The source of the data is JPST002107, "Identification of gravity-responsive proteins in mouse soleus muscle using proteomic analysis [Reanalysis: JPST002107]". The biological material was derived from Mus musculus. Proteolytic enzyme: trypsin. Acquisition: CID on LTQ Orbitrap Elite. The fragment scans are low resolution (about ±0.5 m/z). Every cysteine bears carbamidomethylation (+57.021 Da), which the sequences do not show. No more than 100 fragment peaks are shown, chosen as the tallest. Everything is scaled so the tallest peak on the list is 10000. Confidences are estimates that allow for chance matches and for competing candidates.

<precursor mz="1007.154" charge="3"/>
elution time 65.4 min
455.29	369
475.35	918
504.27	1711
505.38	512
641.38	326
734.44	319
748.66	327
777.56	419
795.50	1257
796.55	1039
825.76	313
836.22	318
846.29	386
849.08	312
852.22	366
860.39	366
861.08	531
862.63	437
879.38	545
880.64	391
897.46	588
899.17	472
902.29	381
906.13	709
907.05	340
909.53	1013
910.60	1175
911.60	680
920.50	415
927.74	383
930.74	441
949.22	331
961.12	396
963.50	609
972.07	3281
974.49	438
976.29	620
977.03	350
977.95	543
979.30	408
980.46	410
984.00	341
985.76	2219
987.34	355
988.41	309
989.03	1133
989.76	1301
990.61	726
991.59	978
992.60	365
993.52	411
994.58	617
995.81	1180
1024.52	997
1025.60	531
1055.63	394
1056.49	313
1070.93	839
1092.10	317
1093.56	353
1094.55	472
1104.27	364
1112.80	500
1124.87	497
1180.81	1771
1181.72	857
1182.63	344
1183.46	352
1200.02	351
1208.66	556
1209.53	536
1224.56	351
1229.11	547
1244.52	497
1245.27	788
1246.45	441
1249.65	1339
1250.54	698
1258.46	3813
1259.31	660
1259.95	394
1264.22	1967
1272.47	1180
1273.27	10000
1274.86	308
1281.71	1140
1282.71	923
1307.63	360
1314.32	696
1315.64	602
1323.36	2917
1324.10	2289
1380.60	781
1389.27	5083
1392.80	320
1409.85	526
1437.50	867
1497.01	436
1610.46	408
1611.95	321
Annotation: 504.27 [y4], 795.50 [y7], 909.53 [y8], 1024.52 [y9], 1281.71 [y12], 1409.85 [y13], 1070.93 [y19^2], 1273.27 [y23^2], 1324.10 [y24^2], 1389.27 [y25^2], 475.35 [b4], 879.38 [b8], 980.46 [b9], 1093.56 [b10], 1208.66 [b11], 1258.46 [b23^2], 1437.50 [b26^2], 1264.22 [y23-H2O^2], 989.76 [b18-H2O^2], 1249.65 [b23-H2O^2], 505.38 [y4 M+1], 1025.60 [y9 M+1], 1209.53 [b11 M+1], 1282.71 [y12 M+1]
Assignment: NKMTPSGYTLDQ(deam)CIQTGVDNPGHPFIK [very low, 35%] or NKMTPSGYTLDQCIQTGVDN(deam)PGHPFIK [very low, 20%] or NKMTPSGYTLDQCIQ(deam)TGVDNPGHPFIK [very low, 15%]
The fragments leave the site open.
Precursor neutral mass: 3018.440 Da